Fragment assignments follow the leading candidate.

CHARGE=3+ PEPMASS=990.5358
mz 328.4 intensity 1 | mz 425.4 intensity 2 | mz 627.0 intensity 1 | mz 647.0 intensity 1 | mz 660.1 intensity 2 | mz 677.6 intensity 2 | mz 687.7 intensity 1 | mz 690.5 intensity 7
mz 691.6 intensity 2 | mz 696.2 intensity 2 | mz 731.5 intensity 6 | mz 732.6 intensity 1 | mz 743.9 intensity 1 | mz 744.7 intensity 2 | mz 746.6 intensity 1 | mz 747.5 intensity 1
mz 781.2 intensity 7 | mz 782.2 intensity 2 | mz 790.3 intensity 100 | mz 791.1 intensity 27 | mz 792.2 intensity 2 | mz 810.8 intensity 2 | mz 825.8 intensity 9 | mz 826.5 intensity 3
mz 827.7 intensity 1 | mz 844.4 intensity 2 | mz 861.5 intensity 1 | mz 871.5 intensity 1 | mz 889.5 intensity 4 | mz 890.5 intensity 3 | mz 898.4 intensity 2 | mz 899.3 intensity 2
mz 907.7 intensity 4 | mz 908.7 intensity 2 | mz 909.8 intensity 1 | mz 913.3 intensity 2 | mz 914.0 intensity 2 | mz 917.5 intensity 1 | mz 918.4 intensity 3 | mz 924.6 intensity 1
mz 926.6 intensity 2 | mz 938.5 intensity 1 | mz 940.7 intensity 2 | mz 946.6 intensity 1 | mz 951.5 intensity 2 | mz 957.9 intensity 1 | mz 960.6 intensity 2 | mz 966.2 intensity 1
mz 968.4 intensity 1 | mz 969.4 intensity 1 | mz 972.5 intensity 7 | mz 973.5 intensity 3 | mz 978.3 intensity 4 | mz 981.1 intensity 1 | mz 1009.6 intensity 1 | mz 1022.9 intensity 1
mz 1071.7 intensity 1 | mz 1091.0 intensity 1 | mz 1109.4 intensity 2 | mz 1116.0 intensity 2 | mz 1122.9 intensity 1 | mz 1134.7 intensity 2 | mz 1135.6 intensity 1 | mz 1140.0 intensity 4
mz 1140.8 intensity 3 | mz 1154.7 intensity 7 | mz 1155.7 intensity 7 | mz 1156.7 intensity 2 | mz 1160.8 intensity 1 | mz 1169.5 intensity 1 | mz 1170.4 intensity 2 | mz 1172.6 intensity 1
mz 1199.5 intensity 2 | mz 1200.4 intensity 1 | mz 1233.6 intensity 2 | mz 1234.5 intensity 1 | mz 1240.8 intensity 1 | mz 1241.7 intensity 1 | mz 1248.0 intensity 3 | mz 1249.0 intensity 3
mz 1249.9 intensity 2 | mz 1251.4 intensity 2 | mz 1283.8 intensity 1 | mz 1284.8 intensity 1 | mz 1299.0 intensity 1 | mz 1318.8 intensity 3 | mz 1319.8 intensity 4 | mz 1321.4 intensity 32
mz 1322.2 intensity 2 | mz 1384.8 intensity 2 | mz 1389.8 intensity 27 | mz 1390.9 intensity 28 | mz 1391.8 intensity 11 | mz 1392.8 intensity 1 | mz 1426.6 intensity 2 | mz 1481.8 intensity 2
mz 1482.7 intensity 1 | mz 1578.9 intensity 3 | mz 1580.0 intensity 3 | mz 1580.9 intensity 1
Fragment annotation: y7 = 690.5 | y7 iso1 = 691.6 | b24^3 = 825.8 | y16^2 = 826.5 | y11 = 1154.7 | b12 = 1248.0 | b13 = 1318.8 | b26^2 = 1321.4 | b14 = 1389.8 | b14 iso1 = 1390.9
Possible identities:
1. LSTAVVSEHPLLAALPSEPTEHPPPAPLV: 98%
Mods: none | Molecular formula: C136H217N33O41 | Error: -1.8 ppm | Explained intensity: 28% | Bonds covered: 7 of 28 | Observed mass: 2968.586 Da

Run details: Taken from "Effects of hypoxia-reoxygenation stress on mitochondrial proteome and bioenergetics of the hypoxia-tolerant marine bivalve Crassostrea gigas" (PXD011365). Biological source: Magallana gigas. The sample: material: gill mitochondria; extract: phosphoprotein-enriched mitochondrial proteins. Digested with trypsin. Low-resolution MS/MS; allow 0.5 m/z on fragment masses.